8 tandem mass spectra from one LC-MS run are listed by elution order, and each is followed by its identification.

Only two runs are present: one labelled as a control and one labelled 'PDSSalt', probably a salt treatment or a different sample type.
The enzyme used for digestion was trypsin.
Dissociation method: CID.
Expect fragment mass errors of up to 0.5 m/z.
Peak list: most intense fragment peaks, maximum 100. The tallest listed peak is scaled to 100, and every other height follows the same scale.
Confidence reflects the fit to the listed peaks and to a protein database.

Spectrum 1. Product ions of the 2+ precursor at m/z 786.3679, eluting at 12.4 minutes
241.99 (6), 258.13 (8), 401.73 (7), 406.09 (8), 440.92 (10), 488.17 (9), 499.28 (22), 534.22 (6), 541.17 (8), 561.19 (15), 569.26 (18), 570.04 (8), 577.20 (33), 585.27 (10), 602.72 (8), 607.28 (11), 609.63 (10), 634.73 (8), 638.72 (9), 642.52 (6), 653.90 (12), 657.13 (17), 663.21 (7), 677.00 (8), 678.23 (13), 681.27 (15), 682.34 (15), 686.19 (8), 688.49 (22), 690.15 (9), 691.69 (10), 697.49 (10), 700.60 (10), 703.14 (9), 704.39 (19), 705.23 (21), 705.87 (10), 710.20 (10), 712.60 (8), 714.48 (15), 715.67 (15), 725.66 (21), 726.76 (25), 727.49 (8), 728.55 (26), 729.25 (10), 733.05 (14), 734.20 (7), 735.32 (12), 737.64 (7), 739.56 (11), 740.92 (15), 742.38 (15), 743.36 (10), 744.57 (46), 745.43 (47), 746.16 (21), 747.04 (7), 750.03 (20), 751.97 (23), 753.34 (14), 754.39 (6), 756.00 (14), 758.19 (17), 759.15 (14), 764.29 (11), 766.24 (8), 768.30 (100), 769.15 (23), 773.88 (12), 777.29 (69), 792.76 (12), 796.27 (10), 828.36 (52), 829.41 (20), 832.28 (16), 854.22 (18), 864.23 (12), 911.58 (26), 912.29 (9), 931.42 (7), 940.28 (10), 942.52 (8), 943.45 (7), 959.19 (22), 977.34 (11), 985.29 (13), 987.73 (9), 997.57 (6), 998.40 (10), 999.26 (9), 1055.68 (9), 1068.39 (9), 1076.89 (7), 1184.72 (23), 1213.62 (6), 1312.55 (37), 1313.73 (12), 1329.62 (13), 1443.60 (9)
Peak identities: 828.36: y9; 1213.62: y12; 1443.60: y14; 488.17: b4; 744.57: b6; 942.52: b8; 1184.72: b11; 1312.55: b12; 499.28: y5-NH3; 727.49: b6-NH3; 777.29: parent-H2O 2+; 829.41: y9 13C; 1313.73: b12 13C
Top hit: KDDEQQPTGGQKPSG
Match probability: 0.99
Also possible: none
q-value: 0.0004
Neutral mass: 1570.721 Da
Stretches of unproven order: P7-T8, G9-Q11, P13-G15

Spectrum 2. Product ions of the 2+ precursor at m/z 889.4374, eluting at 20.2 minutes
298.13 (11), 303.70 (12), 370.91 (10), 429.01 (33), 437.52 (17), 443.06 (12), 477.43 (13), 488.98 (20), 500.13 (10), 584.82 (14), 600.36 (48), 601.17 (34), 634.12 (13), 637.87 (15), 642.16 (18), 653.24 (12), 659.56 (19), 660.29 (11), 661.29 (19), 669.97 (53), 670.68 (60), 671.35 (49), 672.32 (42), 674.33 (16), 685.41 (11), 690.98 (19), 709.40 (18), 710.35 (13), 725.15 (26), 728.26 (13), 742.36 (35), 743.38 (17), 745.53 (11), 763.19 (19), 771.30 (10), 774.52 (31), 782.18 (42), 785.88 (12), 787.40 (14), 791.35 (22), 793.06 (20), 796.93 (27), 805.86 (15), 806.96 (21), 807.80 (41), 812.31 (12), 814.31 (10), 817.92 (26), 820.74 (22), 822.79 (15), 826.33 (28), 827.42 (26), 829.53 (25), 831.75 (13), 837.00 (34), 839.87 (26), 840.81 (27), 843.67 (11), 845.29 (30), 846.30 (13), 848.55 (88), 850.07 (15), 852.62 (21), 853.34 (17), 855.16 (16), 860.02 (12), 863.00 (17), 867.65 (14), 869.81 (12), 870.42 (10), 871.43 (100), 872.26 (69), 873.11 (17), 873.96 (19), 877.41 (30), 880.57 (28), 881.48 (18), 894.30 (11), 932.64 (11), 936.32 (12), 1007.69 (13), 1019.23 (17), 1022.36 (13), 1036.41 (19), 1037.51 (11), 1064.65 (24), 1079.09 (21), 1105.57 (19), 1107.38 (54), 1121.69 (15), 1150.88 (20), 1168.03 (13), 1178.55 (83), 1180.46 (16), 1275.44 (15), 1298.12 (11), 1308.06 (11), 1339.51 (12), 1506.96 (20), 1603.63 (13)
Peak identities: 600.36: y6; 671.35: y7; 742.36: y8; 1064.65: y12; 1121.69: y13; 1178.55: y14; 782.18: y18 2+; 771.30: b9; 1036.41: b12; 1107.38: b13; 880.57: parent-H2O 2+; 743.38: y8 13C; 1037.51: b12 13C
Top hit: SQGAQQGGGAGHAAPSGLAR
Match probability: 0.99
Also possible: none
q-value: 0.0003
Neutral mass: 1776.860 Da
Stretches of unproven order: S1-Q2, G3-Q6, A10-H12, P15-R20

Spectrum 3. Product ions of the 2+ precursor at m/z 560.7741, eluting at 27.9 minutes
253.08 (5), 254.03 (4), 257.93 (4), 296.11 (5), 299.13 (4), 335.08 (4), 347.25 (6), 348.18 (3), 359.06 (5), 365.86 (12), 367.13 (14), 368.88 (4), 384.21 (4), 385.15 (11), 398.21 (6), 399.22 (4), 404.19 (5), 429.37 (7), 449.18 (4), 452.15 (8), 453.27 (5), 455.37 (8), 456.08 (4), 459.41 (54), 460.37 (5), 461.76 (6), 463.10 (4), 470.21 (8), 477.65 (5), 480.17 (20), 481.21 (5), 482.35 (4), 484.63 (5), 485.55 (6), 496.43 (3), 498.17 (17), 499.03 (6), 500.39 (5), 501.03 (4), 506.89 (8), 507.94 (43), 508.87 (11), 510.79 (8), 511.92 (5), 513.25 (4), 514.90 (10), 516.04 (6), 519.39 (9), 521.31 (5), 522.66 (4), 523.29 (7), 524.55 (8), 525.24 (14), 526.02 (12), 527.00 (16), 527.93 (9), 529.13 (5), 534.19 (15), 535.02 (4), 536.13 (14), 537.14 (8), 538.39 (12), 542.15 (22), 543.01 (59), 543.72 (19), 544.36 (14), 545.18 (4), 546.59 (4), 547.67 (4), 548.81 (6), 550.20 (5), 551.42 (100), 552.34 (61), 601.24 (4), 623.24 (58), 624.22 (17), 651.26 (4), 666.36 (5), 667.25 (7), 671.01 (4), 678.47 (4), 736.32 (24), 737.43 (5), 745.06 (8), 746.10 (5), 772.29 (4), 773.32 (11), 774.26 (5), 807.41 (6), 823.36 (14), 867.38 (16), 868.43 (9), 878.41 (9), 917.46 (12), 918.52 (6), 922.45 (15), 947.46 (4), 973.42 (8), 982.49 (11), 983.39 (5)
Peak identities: 335.08: y2; 449.18: y3; 536.13: y4; 623.24: y5; 736.32: y6; 807.41: y7; 878.41: y8; 385.15: b4; 498.17: b5; 973.42: y9-H2O; 296.11: b3-H2O; 367.13: b4-H2O; 480.17: b5-H2O; 551.42: parent-H2O 2+; 481.21: b5-H2O 13C; 499.03: b5 13C; 624.22: y5 13C; 737.43: y6 13C
Top hit: ELAAISSNC(+57.02)R
Match probability: 0.99
Also possible: none
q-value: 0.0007
Neutral mass: 1119.534 Da
Stretches of unproven order: E1-L2, C9-R10

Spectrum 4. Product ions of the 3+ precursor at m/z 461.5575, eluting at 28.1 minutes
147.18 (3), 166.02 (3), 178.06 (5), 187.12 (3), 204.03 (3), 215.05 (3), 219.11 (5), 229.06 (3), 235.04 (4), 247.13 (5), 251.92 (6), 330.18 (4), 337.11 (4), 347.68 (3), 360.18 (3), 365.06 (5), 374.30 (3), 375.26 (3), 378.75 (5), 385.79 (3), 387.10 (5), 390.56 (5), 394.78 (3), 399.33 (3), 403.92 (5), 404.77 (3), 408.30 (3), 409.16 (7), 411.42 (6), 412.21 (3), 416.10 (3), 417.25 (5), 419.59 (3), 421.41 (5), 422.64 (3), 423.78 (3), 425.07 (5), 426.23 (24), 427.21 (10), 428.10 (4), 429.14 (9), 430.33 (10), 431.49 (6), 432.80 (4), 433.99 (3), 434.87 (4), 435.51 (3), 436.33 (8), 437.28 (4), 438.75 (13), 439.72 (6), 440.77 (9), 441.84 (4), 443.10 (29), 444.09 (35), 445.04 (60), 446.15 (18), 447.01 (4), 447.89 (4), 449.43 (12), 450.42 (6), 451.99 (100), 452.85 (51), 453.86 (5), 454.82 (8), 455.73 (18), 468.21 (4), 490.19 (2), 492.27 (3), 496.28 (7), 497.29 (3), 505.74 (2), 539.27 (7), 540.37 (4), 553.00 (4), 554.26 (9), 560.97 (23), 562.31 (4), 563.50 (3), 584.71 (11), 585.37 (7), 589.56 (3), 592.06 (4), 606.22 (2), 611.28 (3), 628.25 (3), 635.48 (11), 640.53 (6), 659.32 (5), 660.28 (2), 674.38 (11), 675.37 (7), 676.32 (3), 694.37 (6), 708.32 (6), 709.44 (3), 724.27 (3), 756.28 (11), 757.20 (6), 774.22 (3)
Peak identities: 147.18: y1; 659.32: y5; 584.71: y10 2+; 635.48: y11 2+; 215.05: b2; 611.28: b6; 724.27: b7; 444.09: y7 2+ or b8 2+; 455.73: parent-H2O 3+; 660.28: y5 13C
Top hit: LTSHGDLYYEGK
Match probability: 0.90
Also possible: none
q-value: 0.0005
Neutral mass: 1381.651 Da
Stretches of unproven order: S3-D6, Y8-G11

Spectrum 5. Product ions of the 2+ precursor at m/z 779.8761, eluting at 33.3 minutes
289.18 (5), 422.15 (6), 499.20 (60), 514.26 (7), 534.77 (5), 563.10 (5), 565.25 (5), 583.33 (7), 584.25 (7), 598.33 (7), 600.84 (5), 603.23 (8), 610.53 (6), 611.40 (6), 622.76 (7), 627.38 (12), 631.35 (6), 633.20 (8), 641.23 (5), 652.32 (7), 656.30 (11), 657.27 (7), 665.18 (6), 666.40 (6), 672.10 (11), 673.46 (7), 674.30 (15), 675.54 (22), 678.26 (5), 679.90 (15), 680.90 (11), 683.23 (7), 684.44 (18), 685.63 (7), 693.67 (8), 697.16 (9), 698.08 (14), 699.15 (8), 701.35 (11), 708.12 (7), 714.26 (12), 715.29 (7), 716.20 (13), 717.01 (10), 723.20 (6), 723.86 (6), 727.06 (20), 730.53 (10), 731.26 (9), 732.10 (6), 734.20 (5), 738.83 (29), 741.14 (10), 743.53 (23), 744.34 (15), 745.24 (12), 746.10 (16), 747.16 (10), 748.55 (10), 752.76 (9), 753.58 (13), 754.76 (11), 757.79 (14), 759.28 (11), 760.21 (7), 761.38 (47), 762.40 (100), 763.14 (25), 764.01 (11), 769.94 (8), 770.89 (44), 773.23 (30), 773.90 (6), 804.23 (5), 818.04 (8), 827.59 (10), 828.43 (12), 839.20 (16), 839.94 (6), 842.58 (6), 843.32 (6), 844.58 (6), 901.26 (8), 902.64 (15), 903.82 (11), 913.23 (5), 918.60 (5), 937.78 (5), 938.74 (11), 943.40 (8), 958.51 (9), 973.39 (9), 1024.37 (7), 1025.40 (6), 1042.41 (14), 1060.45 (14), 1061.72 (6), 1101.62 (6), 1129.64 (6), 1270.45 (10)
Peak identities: 289.18: y3; 499.20: y5; 627.38: y7; 714.26: y8; 828.43: y9; 943.40: y10; 679.90: y15 2+; 731.26: b8; 1060.45: b12; 1270.45: b14; 598.33: b7-H2O; 1042.41: b12-H2O; 770.89: parent-H2O 2+; 715.29: y8 13C; 732.10: b8 13C
Top hit: LSAGTADDNSGAPLGGR
Match probability: 0.99
Also possible: none
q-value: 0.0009
Neutral mass: 1557.738 Da
Stretches of unproven order: L1-S2, A3-D7, G11-A12, P13-L14, G15-R17

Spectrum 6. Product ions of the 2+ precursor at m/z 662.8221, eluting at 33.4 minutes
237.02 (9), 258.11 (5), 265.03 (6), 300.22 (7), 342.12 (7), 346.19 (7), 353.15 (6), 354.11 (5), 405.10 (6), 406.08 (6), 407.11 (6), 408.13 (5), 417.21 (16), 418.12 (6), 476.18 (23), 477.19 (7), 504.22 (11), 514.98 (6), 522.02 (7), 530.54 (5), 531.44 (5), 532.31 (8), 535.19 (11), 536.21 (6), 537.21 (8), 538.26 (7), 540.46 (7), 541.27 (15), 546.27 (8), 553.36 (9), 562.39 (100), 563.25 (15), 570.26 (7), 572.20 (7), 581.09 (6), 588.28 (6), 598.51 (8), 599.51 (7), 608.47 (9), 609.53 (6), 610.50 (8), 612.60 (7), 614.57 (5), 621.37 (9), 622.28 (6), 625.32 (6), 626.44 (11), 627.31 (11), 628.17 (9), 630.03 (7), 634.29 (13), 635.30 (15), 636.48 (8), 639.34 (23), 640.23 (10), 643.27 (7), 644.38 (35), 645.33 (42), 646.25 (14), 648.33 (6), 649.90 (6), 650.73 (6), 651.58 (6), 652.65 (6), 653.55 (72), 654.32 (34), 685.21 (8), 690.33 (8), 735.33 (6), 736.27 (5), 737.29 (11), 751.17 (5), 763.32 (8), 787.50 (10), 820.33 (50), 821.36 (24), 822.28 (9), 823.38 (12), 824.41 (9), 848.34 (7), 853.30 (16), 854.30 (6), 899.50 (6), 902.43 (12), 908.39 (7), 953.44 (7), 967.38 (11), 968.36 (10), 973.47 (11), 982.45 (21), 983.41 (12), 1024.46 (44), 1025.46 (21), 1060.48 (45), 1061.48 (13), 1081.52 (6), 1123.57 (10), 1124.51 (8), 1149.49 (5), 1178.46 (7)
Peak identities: 346.19: y3; 417.21: y4; 546.27: y5; 787.50: y7; 902.43: y8; 973.47: y9; 1060.48: y10; 265.03: b2; 908.39: b8; 1178.46: b11; 258.11: y2-NH3; 405.10: b4-H2O; 648.33: b6-H2O; 237.02: a2; 653.55: parent-H2O 2+; 418.12: y4 13C; 1061.48: y10 13C
Top hit: TYSADQLEAAQK
Match probability: 0.99
Also possible: none
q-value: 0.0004
Neutral mass: 1323.630 Da
Stretches of unproven order: T1-Y2, Q6-L7, A10-Q11

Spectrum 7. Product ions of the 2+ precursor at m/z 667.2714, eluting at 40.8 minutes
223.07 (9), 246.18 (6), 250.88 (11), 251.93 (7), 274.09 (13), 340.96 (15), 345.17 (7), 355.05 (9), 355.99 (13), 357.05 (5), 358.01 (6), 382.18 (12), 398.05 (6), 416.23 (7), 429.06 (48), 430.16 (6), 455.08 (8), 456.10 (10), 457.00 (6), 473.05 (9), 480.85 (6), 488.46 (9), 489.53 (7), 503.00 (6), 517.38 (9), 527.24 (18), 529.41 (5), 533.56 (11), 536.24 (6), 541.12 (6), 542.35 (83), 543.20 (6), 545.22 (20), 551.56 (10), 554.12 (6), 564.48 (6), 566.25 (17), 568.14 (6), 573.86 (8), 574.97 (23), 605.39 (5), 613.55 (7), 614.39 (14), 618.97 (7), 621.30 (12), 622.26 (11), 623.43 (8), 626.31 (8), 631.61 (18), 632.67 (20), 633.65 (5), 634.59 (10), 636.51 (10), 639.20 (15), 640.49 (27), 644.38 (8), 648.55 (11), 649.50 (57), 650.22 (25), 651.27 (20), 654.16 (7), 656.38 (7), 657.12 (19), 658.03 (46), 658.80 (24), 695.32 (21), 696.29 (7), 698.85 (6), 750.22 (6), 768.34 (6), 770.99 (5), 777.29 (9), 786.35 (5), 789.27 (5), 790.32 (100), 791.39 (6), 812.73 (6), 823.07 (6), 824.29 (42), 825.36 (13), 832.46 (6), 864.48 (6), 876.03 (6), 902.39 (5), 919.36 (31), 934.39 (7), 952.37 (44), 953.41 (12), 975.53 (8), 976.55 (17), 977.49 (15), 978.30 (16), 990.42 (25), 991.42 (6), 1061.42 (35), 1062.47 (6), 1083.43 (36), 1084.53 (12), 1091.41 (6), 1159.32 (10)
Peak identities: 566.25: y4; 695.32: y5; 824.29: y6; 952.37: y7; 1083.43: y8; 542.35: y8 2+; 382.18: b3; 639.20: b5; 768.34: b6; 1159.32: b9; 934.39: y7-H2O; 621.30: b5-H2O; 750.22: b6-H2O; 223.07: a2; 658.03: parent-H2O 2+; 696.29: y5 13C; 825.36: y6 13C; 953.41: y7 13C; 1084.53: y8 13C
Top hit: SYMQEEDFER
Match probability: 0.99
Also possible: none
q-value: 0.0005
Neutral mass: 1332.528 Da
Stretches of unproven order: S1-Y2, D7-E9

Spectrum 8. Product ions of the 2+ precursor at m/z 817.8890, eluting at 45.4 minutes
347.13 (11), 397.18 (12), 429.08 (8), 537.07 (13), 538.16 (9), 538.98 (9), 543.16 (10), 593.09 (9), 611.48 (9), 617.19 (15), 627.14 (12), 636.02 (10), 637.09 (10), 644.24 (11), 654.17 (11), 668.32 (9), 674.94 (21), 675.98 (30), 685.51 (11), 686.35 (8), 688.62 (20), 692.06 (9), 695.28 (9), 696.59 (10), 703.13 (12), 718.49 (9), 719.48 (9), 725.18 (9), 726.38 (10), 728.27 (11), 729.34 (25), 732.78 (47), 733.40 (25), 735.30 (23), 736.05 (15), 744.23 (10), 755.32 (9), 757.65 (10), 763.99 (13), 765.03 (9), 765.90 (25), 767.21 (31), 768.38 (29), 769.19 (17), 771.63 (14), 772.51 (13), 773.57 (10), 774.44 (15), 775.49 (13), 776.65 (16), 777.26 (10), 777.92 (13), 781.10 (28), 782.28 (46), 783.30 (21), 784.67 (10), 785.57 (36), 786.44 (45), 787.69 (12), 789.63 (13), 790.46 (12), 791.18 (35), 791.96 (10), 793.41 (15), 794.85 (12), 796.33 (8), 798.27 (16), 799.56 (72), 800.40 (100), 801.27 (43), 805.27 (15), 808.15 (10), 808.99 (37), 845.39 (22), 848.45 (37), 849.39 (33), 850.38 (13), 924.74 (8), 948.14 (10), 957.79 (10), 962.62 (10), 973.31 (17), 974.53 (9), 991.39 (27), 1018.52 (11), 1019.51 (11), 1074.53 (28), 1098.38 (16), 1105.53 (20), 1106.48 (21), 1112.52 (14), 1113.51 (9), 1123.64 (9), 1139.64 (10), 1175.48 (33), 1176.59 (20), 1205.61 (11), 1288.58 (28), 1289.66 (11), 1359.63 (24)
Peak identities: 397.18: y3; 774.44: y6; 845.39: y7; 1074.53: y9; 1175.48: y10; 1288.58: y11; 1359.63: y12; 347.13: b3; 543.16: b5-H2O; 644.24: b6-H2O; 808.99: parent-H2O 2+; 1176.59: y10 13C; 1289.66: y11 13C
Top hit: M(+15.99)QALTTQAYDVYSK
Match probability: 0.99
Also possible: none
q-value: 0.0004
Neutral mass: 1633.763 Da
Stretches of unproven order: M1-Q2, T6-Q7, Y9-V11, Y12-K14